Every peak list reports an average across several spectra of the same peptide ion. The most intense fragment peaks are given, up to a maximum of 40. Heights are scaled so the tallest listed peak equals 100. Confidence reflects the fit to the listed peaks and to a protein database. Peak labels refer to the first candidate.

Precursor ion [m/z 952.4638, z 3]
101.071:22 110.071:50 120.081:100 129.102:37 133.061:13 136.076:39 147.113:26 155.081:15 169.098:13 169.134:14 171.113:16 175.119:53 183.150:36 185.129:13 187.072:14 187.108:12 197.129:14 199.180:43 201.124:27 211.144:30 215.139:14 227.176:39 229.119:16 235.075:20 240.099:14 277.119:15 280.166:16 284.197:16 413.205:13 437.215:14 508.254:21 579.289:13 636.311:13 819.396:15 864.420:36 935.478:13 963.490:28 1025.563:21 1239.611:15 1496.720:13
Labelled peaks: 120.081 Imm-F; 110.071 Imm-H; 864.420 b9; 963.490 b10; 101.071 Imm-Q; 508.254 b5; 1239.611 b12; 437.215 b4; 187.072 b2; 133.061 y1; 636.311 b7; 579.289 b6; 413.205 int DSPL
Best candidate: GEIHAAGLDVFEQEPLSVDSPLLSM[+15.9949]AN 90%
Mods: oxidation on M25
Formula: C124H195N31O44S
Share of listed intensity explained: 37%
Bond coverage: 9 of 26
Protein: Glyoxylate/hydroxypyruvate reductase B (ghrB, P37666)
Species: Escherichia coli

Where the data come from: The sample was obtained from Escherichia coli. Fragmentation was done with HCD.